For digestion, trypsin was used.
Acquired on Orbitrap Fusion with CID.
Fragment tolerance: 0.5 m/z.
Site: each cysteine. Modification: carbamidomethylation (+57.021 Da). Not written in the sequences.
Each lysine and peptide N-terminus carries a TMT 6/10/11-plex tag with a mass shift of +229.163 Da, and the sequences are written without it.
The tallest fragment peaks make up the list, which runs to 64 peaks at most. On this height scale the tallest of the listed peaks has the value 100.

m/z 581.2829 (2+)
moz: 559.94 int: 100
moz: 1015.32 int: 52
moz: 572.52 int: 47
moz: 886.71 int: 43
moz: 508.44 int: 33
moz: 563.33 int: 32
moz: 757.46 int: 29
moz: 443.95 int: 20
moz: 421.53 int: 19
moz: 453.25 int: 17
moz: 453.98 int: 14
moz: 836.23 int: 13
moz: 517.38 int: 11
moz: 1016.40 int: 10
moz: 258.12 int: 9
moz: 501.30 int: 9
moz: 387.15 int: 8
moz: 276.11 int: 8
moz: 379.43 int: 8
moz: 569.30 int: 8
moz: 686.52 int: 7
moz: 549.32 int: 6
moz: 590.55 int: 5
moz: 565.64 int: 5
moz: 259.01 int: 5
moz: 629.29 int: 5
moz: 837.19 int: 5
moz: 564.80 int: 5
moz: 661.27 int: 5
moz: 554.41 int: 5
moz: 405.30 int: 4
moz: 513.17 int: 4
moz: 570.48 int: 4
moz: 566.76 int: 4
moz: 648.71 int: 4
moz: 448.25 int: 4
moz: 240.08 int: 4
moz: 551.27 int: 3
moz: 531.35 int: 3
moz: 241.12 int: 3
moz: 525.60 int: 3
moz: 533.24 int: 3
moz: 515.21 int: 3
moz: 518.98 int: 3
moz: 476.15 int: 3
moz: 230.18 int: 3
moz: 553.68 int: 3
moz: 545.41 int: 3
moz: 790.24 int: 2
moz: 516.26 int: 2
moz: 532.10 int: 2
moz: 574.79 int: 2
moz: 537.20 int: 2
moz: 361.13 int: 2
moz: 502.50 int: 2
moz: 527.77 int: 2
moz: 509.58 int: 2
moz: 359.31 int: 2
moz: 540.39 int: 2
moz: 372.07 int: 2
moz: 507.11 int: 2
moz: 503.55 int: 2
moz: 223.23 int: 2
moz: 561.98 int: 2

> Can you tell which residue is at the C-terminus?
Q (glutamine).

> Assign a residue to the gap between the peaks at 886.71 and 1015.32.
Difference 128.61, in line with glutamate (E) (residue mass 129.04).

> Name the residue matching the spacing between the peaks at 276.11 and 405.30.
The distance between the peaks is 129.19, which fits the residue mass of glutamate (E), 129.04.

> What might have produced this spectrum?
{"AAEAGGAEEQ": "confident"}

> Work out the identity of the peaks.
258.12: y2-H2O
276.11: y2
387.15: y3-H2O
405.30: y3
476.15: y4
501.30: b3
502.50: b3 13C
515.21: y5-H2O
533.24: y5
554.41: b4-H2O
629.29: b5
661.27: y7
686.52: b6
757.46: b7
886.71: b8
1015.32: b9
1016.40: b9 13C

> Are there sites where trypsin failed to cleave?
It has none.

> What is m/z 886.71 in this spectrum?
At m/z 886.71: b8, corresponding to the first 8 residues (AAEAGGAE), charge 1+.

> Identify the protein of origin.
Microtubule-associated protein 1B (MAP1B, P46821), residues 1052 to 1061.

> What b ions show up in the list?
b3, b5, b6, b7, b8 and b9.